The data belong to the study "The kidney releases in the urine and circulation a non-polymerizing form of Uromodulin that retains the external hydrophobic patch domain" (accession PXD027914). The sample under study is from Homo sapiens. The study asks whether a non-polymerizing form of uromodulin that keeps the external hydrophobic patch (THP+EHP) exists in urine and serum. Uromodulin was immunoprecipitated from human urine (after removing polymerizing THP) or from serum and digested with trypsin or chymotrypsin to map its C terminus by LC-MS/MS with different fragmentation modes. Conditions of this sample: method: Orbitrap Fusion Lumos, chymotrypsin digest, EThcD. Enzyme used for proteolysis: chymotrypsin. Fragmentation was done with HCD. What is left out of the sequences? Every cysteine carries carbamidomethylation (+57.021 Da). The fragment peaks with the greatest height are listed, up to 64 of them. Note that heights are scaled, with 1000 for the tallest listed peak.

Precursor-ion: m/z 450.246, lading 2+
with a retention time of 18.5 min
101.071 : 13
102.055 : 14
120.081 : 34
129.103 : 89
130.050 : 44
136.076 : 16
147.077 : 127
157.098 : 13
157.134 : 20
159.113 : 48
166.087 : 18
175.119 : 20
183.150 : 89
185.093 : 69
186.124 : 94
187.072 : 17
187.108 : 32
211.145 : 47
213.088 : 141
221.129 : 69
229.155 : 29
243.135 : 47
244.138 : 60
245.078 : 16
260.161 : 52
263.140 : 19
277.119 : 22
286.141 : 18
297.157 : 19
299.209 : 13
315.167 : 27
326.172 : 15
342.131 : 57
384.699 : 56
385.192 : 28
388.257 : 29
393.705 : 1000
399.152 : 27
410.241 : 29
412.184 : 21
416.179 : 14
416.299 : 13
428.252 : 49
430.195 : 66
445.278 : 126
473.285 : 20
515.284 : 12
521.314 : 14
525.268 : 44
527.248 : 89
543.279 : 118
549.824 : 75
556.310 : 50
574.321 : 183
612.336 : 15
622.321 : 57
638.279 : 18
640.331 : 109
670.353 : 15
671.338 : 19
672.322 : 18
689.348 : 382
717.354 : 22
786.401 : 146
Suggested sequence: LPDEGKLQ
P(correct): 0.99
Lower-ranked matches: nothing close
PTMs: none | Molecular formula: C39H66N10O14 | Theoretical neutral mass: 898.4760 Da | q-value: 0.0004 | Protein match: Alpha-1-antitrypsin (SERPINA1, P01009) | Location: 278-285 | Protein's organism: Homo sapiens | Neutral mass: 898.477 Da | Peptide ends: one end was not made by the enzyme
Peak assignments: {"y7^2+": 393.705, "y6": 689.348, "y5": 574.321, "y7": 786.401, "int. PD": 213.088, "y1": 147.077, "y4": 445.278, "b6": 640.331, "int. GK": 186.124, "a2": 183.150, "int. PDEGK": 527.248, "int. PD-CO": 185.093, "int. DEGK": 430.195, "b6-H2O": 622.321, "int. PDE": 342.131, "y7-H2O^2+": 384.699, "y2": 260.161, "y5-H2O": 556.310, "y4-NH3": 428.252, "y2-NH3": 243.135, "b2": 211.145, "y1-NH3": 130.050, "y3": 388.257, "y7-NH3^2+": 385.192, "int. PDEG": 399.152, "int. EGK": 315.167, "int. EGK-H2O": 297.157, "y6-H2O": 671.338, "y6-NH3": 672.322, "int. EG": 187.072, "int. DE": 245.078, "b3": 326.172, "a6": 612.336, "immonium E": 102.055, "int. GKL": 299.209, "immonium Q": 101.071}